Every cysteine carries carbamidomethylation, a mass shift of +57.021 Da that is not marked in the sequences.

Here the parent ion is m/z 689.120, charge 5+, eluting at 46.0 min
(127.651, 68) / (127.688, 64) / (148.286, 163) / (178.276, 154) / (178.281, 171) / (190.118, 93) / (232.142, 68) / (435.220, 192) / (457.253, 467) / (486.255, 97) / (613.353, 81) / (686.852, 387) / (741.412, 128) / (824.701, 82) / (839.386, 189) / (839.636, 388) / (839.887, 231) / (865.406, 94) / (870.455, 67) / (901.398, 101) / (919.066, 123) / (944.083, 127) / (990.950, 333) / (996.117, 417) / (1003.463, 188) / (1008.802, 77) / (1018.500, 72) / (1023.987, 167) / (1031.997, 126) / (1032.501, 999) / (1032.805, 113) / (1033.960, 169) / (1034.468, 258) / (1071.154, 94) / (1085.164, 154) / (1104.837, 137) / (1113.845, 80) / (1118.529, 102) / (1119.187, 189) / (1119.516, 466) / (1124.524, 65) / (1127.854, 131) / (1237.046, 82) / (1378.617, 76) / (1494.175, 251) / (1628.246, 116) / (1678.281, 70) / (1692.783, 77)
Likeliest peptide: ATASSSAQEM[Oxidation]EQQLAERECPPHTEQRQPTK
Certainty: highly likely
Modifications: oxidation on M10
Chemical formula: C138H225N45O54S2
Intensity explained: 33%
Bond coverage: 10 of 29
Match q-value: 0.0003
Source protein: COP9 signalosome complex subunit 7b (Cops7b, Q8BV13)
Organism: Mus musculus
Measured neutral mass: 3440.564 Da
Marked peaks: z2+ +TK (232.142), z4+ +QP (457.253), z5+ +R (613.353), z6+ +Q (741.412), z7+ +E (870.455), z8++ +T (486.255), z25+++ (1003.463), z28+++ +ASS (1085.164), c2+ +AT (190.118), c5+ +ASS (435.220), c18++ (990.950), c22+++ (824.701), c24+++ +TE (901.398), c25+++ +Q (944.083), c26+++ +R (996.117), c28+++ +QP (1071.154), c29+++ +T (1104.837)

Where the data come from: The sample was prepared from Mus musculus. Sample details: material: hippocampal synaptosomes; treatment: DSSO cross-linking. Digested with trypsin. These are ETD spectra acquired on LTQ Orbitrap.